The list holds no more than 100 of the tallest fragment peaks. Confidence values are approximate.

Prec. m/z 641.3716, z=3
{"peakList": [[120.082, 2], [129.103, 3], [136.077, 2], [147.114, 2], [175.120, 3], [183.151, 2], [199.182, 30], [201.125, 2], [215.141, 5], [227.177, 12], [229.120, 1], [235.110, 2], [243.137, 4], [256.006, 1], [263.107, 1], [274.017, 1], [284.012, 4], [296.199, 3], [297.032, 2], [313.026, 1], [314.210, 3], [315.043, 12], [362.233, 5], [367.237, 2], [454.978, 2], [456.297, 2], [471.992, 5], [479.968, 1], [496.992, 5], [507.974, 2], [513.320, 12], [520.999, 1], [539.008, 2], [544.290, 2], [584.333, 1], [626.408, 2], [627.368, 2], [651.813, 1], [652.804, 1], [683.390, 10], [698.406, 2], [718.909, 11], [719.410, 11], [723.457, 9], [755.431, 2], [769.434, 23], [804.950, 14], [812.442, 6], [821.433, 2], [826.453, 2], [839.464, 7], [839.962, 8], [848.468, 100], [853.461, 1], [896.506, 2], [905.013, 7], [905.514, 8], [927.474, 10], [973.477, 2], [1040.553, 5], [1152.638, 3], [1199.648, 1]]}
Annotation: 175.120 (y1 +R); 456.297 (y4 +PLA); 513.320 (y5 +G); 626.408 (y6 +L); 723.457 (y7 +P); 362.233 (y7(2+)); 1152.638 (y12); 683.390 (y14(2+) +GR); 718.909 (y15(2+) +A); 769.434 (y16(2+) +T); 804.950 (y17(2+) +A); 848.468 (y18(2+) +S); 905.013 (y19(2+) +L); 227.177 (b2 +LL); 314.210 (b3 +S); 1199.648 (b13); 839.464 (y18-H2O(2+)); 839.962 (y18-NH3(2+)); 296.199 (b3-H2O); 367.237 (b4-H2O); 199.182 (a2); 201.125 (internal LS); 719.410 (y15(2+) M+1); 905.514 (y19(2+) M+1)
ID: LLSATAGRPSGSTPLGPLAR - 99%
Modified residues: none | Chemical formula: C83H144N26O26 | Theoretical neutral mass: 1921.0745 Da | Matched intensity: 73% | Protein: AT-rich interactive domain-containing protein 3B (ARID3B, Q8IVW6) | Species: Homo sapiens | Precursor neutral mass: 1921.093 Da | Stretches of unproven order: G7-R8, P9-T13, P17-A19

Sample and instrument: Sample from Homo sapiens. Spectra were acquired by HCD fragmentation.